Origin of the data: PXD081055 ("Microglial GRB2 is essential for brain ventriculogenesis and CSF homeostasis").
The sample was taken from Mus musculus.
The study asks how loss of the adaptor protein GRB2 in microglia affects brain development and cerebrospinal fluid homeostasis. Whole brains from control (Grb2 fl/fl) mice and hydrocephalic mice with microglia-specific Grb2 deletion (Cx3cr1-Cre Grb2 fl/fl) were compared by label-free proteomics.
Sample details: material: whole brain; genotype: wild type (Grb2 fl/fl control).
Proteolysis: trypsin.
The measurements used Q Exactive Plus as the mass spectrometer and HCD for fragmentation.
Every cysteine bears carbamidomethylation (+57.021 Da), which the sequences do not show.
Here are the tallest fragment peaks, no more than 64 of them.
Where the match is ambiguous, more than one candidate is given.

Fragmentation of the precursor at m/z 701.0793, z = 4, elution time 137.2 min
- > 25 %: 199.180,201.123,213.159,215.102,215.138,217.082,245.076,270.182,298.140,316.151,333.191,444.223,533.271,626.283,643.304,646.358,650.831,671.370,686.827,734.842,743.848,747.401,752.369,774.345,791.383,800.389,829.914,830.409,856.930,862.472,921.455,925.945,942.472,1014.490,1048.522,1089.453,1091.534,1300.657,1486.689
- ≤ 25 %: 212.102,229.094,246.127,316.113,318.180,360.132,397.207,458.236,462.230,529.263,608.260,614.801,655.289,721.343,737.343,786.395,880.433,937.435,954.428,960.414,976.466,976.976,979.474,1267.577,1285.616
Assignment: VDTVNNMADELINSGHSDAATIAEWK
Reliability: very high, 99%
Chemical formula: C118H185N33O44S | Calculated mass: 2800.2974 Da | Precursor error: -3.3 ppm | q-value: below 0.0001 | Source protein: Spectrin beta chain, non-erythrocytic 1 (Sptbn1, Q62261)
Matched peaks: 333.191: y2, 462.230: y3, 533.271: y4, 646.358: y5, 747.401: y6, 1091.534: y10, 614.801: y11++, 1285.616: y12, 686.827: y13++, 1486.689: y14, 743.848: y14++, 800.389: y15++, 856.930: y16++, 921.455: y17++, 1014.490: y19++, 215.102: b2, 316.151: b3, 529.263: b5, 643.304: b6, 774.345: b7, 960.414: b9, 1089.453: b10, 444.223: y3-H2O, 734.842: y14-H2O++, 791.383: y15-H2O++, 298.140: b3-H2O, 397.207: b4-H2O, 626.283: b6-NH3, 201.123: internal-TV, 215.138: internal-TI, 217.082: internal-DT, 229.094: internal-NN, 245.076: internal-DE, 316.113: internal-ADE, 360.132: internal-NNM